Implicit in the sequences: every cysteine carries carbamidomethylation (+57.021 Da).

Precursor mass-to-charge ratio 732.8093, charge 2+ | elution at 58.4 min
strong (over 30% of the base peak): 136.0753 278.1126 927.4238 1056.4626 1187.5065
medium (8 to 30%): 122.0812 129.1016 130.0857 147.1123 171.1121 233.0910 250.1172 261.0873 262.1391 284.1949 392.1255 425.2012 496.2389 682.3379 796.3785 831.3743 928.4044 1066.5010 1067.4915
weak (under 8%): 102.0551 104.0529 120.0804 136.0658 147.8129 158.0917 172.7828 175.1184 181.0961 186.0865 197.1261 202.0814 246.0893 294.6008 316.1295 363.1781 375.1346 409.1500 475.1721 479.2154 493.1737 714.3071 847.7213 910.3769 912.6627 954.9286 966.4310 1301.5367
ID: YNMEMNSVAYDK
Confidence: confident, 99%
Molecular formula: C62H93N15O22S2; Error: -1.4 ppm; Share of listed intensity explained: 73%; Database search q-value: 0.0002; Protein: Lipoxygenase (AXG93_2381s1250, A0A176VNA9); Measured neutral mass: 1463.604 Da; Residues whose order the peaks leave open: S7-V8
Peak identities:
| m/z | ion |
|---|---|
| 147.1123 | y1 |
| 262.1391 | y2 |
| 425.2012 | y3 |
| 496.2389 | y4 |
| 682.3379 | y6 |
| 796.3785 | y7 |
| 927.4238 | y8 |
| 1056.4626 | y9 |
| 1187.5065 | y10 |
| 1301.5367 | y11 |
| 278.1126 | b2 |
| 409.1500 | b3 |
| 129.1016 | y1-H2O |
| 130.0857 | y1-NH3 |
| 479.2154 | y4-NH3 |
| 261.0873 | b2-NH3 |
| 392.1255 | b3-NH3 |
| 250.1172 | a2 |
| 171.1121 | int(VA) |
| 202.0814 | int(NS) |
| 246.0893 | int(NM) |
| 375.1346 | int(NME) |
| 102.0551 | immonium E |
| 104.0529 | immonium M |
| 136.0753 | immonium Y |

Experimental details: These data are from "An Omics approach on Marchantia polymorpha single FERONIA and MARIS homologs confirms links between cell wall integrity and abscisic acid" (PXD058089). Taxonomy: Marchantia polymorpha. Proteolytic enzyme: trypsin. How were the spectra acquired? On Q Exactive Plus, using HCD.